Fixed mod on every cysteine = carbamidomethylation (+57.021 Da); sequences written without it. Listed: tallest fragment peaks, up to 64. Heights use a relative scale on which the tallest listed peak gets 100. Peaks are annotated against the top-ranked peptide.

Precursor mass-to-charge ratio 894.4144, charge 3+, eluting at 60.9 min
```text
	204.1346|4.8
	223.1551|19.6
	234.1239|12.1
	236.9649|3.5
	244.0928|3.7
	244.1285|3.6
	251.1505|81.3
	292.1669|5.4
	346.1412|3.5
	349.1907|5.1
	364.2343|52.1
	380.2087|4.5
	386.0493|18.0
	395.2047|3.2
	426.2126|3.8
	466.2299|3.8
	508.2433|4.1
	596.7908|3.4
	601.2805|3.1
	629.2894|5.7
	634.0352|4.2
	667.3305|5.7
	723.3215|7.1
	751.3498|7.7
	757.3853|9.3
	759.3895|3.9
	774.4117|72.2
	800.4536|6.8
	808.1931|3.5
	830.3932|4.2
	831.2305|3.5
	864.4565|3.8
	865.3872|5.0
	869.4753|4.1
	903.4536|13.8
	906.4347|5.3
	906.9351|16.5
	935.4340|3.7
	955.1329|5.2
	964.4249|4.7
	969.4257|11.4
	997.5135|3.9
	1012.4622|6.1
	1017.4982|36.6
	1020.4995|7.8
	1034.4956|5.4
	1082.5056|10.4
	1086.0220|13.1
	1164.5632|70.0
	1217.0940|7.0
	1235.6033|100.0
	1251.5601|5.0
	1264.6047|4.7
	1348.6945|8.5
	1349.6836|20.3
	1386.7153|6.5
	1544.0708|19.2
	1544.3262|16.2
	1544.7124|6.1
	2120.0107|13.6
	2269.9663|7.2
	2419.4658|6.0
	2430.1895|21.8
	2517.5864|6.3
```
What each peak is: 751.3498: y7, 1012.4622: y9, 292.1669: b2, 349.1907: y3, 865.3872: y8, 964.4249: y18++, 508.2433: b4
Peptide: YKDTFVDGIDKDANSFNGVMDAMK (probable)
Mods: none; Elemental formula: C116H177N29O40S2; Calculated mass: 2680.2149 Da; Precursor error: +2.4 ppm; Bonds covered: 7 of 23
Likely co-fragmented peptide: IHLFMGGIGPDGHIAFNEPGSSLASR (3+), giving 251.1505: b2, 364.2343: b3, 774.4117: y8, 869.4753: b8, 903.4536: y9, 1017.4982: y10, 1164.5632: y11, 1235.6033: y12, 1348.6945: y13, 2430.1895: y24

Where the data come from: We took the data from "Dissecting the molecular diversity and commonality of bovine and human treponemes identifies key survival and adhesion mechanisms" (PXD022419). Experimental condition: organism: Treponema phagedenis; material: cell pellet. enzyme=trypsin. Mass spectrometer used: Q Exactive.